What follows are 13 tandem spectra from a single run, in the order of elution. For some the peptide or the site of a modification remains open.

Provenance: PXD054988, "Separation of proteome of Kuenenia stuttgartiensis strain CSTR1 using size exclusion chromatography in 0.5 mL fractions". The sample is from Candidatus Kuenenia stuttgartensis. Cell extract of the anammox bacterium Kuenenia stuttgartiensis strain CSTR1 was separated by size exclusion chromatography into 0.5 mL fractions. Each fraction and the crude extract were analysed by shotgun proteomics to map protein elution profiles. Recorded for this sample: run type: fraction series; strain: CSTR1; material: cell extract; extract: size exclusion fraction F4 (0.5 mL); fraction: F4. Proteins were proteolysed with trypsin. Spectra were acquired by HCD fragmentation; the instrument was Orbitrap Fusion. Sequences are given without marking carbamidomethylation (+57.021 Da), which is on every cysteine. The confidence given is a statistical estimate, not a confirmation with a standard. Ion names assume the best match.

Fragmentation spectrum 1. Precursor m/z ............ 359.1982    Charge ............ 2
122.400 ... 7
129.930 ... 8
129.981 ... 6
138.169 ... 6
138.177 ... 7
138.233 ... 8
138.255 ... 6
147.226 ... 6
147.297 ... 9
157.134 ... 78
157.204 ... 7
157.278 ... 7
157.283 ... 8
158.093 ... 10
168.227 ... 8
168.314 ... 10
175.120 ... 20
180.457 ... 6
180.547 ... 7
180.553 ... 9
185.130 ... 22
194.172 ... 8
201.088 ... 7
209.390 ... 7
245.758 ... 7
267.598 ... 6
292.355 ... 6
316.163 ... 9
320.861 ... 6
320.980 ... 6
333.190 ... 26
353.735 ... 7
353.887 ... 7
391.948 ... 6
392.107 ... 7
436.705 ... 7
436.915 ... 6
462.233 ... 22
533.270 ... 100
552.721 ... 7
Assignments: 533.270: y5; 157.134: a2; 333.190: y3; 185.130: b2; 462.233: y4; 175.120: y1; 158.093: y1-17; 316.163: y3-17; 201.088: int AE
Matches:
* ALAESAR (confidence 65%)

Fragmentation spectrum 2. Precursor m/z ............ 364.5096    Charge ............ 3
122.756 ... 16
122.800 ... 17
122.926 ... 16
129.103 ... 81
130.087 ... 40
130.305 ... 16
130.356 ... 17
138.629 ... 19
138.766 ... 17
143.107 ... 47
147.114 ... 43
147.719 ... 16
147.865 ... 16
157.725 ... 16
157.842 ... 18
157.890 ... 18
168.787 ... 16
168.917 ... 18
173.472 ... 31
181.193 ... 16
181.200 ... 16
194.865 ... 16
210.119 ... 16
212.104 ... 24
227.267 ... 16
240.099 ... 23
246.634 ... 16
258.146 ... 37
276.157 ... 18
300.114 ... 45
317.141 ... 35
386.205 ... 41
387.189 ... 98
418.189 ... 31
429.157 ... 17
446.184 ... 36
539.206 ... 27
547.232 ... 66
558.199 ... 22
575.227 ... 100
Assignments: 575.227: b4; 387.189: y3-17; 129.103: y1-18; 547.232: a4; 300.114: b2-17; 147.114: y1; 386.205: y3-18; 130.087: y1-17; 258.146: y2-18; 446.184: b3; 317.141: b2; 418.189: a3; 558.199: b4-17; 276.157: y2; 429.157: b3-17
Matches:
* CREEIQEK (confidence 90%)
Error: -0.7 ppm; Explained intensity: 59%

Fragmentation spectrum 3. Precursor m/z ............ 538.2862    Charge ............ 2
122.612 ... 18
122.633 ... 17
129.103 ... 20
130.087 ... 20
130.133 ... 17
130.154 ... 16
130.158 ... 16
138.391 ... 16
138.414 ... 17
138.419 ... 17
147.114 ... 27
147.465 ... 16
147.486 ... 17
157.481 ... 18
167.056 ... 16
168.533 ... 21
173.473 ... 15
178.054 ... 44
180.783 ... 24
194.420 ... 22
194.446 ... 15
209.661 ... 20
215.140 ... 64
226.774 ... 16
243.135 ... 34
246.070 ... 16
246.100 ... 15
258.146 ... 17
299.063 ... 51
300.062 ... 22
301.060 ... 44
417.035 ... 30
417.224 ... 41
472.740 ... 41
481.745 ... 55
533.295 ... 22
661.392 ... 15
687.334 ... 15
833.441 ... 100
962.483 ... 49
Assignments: 833.441: y8; 215.140: a2; 481.745: y9^2; 962.483: y9; 472.740: y9-18^2; 417.224: y8^2; 243.135: b2; 147.114: y1; 533.295: y5; 130.087: y1-17; 129.103: y1-18; 258.146: y2-18; 661.392: y6
Matches:
* IEGDKSAVEK (confidence 85%)
Error: +2.0 ppm; Explained intensity: 47%

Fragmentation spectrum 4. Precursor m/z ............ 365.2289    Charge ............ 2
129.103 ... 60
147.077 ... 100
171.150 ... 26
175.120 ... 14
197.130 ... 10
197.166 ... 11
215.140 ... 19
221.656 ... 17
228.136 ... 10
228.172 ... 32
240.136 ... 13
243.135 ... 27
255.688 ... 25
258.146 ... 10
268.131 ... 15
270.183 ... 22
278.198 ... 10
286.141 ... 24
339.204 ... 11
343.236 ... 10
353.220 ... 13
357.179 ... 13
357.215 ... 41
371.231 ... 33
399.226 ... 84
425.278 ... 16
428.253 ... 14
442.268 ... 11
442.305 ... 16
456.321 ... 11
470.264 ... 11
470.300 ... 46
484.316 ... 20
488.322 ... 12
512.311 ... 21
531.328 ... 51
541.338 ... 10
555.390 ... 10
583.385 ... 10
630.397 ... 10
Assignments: 147.077: y2; 470.300: b4; 357.215: b3; 371.231: int KEI; 228.172: b2; 484.316: int KEII; 442.305: a4; 353.220: int KEI-18; 339.204: b3-18; 583.385: b5; 555.390: a5
Matches:
* VKEIIAG (confidence 30%)

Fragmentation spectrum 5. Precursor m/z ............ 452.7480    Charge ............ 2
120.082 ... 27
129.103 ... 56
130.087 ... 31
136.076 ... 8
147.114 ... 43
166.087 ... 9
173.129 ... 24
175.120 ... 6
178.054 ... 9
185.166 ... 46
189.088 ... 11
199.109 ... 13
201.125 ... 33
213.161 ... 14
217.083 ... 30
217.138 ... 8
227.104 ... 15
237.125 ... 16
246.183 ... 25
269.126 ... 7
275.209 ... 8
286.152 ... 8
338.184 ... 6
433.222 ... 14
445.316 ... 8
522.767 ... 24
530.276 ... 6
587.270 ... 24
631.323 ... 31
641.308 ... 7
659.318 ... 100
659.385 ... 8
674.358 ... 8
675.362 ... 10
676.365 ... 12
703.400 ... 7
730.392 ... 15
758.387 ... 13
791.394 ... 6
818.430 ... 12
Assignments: 659.318: b5; 129.103: y1-18; 147.114: y1; 130.087: y1-17; 631.323: a5; 120.082: F immonium; 246.183: y2; 730.392: a6; 433.222: b3; 758.387: b6; 286.152: b2; 269.126: b2-17; 641.308: b5-18; 530.276: b4
Matches:
* ERFPEVK (confidence 85%)
Error: +0.0 ppm; Explained intensity: 51%

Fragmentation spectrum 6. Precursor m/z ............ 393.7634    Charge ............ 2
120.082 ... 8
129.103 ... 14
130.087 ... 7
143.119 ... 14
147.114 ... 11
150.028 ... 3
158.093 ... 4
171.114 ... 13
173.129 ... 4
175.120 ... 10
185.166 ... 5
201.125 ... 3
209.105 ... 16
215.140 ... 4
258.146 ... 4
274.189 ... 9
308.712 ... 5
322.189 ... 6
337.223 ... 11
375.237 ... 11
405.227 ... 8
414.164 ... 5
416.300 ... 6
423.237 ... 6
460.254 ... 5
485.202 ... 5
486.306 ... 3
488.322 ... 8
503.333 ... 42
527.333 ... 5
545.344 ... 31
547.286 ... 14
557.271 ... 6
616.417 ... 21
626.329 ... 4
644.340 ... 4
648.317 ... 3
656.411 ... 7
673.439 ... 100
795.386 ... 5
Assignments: 673.439: y6; 503.333: y4; 616.417: y5; 143.119: a2; 129.103: y1-18; 171.114: b2; 337.223: y6^2; 147.114: y1; 130.087: y1-17; 656.411: y6-17; 416.300: y3; 308.712: y5^2; 173.129: int LS-28; 258.146: int GLS; 486.306: y4-17; 201.125: int LS
Matches:
* IGLSLRK (confidence 85%)
Error: -0.1 ppm; Explained intensity: 59%

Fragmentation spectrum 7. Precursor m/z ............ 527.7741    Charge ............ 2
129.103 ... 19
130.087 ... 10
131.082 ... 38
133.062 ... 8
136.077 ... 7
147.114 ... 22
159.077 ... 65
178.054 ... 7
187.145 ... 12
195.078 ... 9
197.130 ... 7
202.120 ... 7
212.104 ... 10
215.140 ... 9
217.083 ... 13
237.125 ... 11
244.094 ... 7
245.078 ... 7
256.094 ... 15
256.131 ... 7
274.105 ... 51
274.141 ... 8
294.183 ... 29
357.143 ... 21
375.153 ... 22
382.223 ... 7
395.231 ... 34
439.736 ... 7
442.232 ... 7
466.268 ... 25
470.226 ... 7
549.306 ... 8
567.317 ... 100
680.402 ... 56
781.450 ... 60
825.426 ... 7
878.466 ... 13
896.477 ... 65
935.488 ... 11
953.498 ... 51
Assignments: no ion series assigned
Matches: no reliable match

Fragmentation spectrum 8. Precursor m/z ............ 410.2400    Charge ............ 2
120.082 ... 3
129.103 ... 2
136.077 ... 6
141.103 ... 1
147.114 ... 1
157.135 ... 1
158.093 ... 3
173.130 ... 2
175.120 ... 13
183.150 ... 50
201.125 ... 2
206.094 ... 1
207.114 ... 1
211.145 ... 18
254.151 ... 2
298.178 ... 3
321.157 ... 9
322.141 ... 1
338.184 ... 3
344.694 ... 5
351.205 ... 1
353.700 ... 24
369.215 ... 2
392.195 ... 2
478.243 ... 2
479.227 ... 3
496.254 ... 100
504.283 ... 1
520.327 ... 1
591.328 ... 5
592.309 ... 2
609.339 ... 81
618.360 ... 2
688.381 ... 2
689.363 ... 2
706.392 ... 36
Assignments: 496.254: y4; 609.339: y5; 183.150: a2; 706.392: y6; 353.700: y6^2; 211.145: b2; 175.120: y1; 321.157: y2-17; 136.077: Y immonium; 591.328: y5-18; 344.694: y6-18^2; 479.227: y4-17; 338.184: y2; 298.178: int PLS; 158.093: y1-17; 173.130: int LS-28; 392.195: y3-17; 592.309: y5-17; 689.363: y6-17; 688.381: y6-18; 369.215: int PLSA; 478.243: y4-18; 201.125: int LS; 322.141: int SAY
Matches:
* LPLSAYR (confidence 90%)
Error: +0.5 ppm; Explained intensity: 96%

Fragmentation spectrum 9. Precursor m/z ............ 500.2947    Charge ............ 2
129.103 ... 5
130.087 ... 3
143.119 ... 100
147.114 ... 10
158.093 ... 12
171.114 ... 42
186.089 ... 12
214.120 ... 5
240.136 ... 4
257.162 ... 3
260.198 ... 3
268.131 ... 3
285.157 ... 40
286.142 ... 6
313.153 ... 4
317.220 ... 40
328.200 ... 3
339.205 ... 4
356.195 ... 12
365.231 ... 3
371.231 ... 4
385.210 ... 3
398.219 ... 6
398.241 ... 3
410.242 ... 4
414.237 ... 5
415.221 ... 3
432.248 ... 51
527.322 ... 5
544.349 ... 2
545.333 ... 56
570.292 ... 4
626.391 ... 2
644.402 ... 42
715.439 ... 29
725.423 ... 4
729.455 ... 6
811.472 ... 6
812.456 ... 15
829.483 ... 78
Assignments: no ion series assigned
Matches: none found

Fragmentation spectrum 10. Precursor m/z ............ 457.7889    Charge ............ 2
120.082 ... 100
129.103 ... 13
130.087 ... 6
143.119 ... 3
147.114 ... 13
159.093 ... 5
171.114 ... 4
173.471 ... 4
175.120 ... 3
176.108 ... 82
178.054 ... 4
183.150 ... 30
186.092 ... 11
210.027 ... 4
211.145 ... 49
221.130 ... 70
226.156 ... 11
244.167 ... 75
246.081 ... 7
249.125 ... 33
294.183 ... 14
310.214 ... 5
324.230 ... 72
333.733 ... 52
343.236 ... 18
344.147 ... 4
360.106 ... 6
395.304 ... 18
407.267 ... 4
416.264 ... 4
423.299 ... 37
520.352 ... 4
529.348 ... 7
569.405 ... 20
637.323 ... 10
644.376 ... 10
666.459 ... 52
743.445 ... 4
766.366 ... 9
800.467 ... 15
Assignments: 120.082: F immonium; 244.167: y2; 324.230: int PLI; 221.130: a2; 666.459: y6; 333.733: y6^2; 211.145: int PL; 423.299: int PLIV; 249.125: b2; 183.150: int PL-28; 569.405: y5; 343.236: y3; 147.114: y1; 129.103: y1-18; 226.156: y2-18; 130.087: y1-17; 310.214: int IVP; 520.352: int PLIVP
Matches:
* FTPLIVPK (confidence 85%)
Error: -0.5 ppm; Explained intensity: 74%
Likely interfering peptide: IGVDILQR [z=2] - 171.114: b2; 175.120: y1; 416.264: y3; 529.348: y4; 644.376: y5; 743.445: y6; 800.467: y7

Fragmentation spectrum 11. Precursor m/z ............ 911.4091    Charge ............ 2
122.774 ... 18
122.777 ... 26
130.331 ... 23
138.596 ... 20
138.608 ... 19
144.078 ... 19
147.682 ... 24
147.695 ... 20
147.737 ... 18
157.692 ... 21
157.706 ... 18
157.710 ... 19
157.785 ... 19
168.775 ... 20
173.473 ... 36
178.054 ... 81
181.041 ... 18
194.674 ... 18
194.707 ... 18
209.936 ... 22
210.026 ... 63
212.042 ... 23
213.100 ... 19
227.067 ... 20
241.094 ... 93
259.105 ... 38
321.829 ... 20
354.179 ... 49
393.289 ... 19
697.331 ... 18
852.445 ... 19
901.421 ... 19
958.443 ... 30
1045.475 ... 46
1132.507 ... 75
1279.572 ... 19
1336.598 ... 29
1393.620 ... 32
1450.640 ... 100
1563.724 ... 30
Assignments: no ion series assigned
Matches: none found

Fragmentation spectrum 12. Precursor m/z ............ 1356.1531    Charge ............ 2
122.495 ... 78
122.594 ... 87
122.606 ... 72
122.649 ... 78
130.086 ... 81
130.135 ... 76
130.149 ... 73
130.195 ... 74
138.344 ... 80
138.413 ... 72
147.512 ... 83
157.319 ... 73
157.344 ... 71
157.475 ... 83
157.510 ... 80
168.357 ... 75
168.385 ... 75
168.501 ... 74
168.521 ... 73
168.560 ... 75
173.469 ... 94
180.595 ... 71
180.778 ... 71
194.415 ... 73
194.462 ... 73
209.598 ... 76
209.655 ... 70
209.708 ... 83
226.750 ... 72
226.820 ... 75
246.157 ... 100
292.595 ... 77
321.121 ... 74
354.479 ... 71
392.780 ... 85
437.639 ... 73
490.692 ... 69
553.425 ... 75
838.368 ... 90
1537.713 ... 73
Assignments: 246.157: y2; 838.368: y8; 1537.713: y15
Matches:
* VVEPGTDVLTYGVAQCIAGTDGFDAR (confidence 55%)

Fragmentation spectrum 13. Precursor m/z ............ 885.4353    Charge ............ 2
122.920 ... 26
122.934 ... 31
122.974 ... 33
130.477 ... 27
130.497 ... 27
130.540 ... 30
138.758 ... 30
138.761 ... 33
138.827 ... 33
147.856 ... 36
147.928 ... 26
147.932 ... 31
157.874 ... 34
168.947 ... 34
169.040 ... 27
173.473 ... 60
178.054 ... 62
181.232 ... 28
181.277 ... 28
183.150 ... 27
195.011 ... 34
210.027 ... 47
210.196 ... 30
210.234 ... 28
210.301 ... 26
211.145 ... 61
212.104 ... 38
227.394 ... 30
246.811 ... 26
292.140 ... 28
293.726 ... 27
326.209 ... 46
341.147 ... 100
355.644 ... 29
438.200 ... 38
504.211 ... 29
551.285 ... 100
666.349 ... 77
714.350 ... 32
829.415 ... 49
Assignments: 714.350: b7
Matches:
* HGIAYTANIDHMALDK (confidence 35%)